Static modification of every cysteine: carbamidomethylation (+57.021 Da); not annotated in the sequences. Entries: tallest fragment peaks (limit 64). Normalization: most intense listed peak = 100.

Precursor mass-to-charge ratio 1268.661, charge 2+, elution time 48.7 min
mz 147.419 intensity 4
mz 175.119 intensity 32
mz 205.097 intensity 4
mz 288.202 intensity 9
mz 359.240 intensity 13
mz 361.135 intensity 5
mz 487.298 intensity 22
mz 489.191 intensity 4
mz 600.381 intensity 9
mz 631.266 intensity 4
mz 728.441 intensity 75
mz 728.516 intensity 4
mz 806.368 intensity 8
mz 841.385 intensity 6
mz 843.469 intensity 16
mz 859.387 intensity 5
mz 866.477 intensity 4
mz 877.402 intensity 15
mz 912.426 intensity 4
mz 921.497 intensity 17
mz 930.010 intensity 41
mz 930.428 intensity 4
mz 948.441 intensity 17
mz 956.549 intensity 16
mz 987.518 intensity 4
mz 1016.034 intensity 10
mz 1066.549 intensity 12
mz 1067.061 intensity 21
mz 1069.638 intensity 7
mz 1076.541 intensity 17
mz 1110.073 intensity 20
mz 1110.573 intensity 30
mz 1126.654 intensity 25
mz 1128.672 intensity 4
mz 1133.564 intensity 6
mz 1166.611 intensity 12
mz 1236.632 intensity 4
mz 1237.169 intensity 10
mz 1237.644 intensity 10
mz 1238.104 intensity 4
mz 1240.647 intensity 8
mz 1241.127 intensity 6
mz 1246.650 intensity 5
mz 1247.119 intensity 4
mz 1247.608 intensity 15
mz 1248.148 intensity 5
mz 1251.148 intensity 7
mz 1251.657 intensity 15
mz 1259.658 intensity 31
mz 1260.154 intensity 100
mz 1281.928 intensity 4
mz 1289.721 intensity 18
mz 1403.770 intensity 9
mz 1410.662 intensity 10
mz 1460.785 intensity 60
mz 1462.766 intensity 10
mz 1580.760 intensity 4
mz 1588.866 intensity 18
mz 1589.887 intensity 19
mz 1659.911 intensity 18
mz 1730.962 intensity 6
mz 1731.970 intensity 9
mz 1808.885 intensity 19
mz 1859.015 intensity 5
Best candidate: GFLSTGDQAAKGNYGLLDQIQALR
Assignment confidence: confident
Mods: none | Molecular formula: C111H178N32O36 | Cleavages seen: 22 of 23 | Measured neutral mass: 2535.307 Da | Order not shown by the fragments: G1-F2
Identified fragments: {"parent-17^2+": 1260.154, "y6": 728.441, "y13": 1460.785, "y17^2+": 930.010, "y1": 175.119, "parent-18^2+": 1259.658, "y21^2+ 13C": 1110.573, "y10": 1126.654, "y4": 487.298, "y21^2+": 1110.073, "b18": 1808.885, "y11": 1289.721, "y15": 1659.911, "y14": 1588.866, "b10": 948.441, "b11": 1076.541, "y17-17^2+": 921.497, "y8": 956.549, "y7": 843.469, "b9": 877.402, "b13": 1247.608, "y3": 359.240, "y20^2+": 1066.549, "y22^2+": 1166.611, "b14": 1410.662, "y19^2+": 1016.034, "y2": 288.202, "y12": 1403.770, "y5": 600.381, "y16 13C": 1731.970, "b8": 806.368, "y9": 1069.638, "y16": 1730.962, "b12": 1133.564, "int. STGD": 361.135, "y17": 1859.015, "b9-18": 859.387, "b16": 1580.760, "b2": 205.097, "y18^2+": 987.518, "b10-18": 930.428}

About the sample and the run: Sample conditions: run type: standard. The method of fragmentation was HCD. Sample: chemically synthesised peptides.